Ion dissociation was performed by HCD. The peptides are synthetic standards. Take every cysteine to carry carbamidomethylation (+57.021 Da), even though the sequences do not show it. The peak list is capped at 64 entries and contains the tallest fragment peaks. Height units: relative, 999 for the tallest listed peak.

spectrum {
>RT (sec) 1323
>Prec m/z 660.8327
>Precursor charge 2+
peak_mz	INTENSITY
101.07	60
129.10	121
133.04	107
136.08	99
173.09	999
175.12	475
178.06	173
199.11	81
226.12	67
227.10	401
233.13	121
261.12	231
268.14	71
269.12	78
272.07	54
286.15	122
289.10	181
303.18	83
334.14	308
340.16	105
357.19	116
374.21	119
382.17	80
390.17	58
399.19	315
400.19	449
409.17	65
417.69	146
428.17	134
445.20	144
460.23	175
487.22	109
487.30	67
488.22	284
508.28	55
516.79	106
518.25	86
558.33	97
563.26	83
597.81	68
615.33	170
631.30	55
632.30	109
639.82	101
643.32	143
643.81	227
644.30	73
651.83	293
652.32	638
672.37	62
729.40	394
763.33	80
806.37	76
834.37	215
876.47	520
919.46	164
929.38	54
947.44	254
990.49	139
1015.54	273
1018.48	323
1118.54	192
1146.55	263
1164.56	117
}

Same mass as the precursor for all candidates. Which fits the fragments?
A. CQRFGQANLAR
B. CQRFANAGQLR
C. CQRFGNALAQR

CQRFGNALAQR, labeled C. For the b and y ions, the match counts are 8 for A, 7 for B and 18 for C.

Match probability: 99%
Peaks accounted for: 101.07 Imm-Q; 133.04 a1; 175.12 y1; 272.07 b2-NH3; 286.15 y2-NH3; 289.10 b2; 303.18 y2; 357.19 y3-NH3; 374.21 y3; 382.17 b6²⁺; 409.17 b7-NH3²⁺; 417.69 b7²⁺; 428.17 b3-NH3; 445.20 b3; 487.30 y4; 508.28 y9-NH3²⁺; 516.79 y9²⁺; 558.33 y5; 651.83 prec-H2O²⁺; 652.32 prec-NH3²⁺; 672.37 y6; 729.40 y7; 763.33 b6; 806.37 a7; 834.37 b7; 876.47 y8; 947.44 b8; 990.49 a9; 1015.54 y9-NH3; 1018.48 b9; 1146.55 b10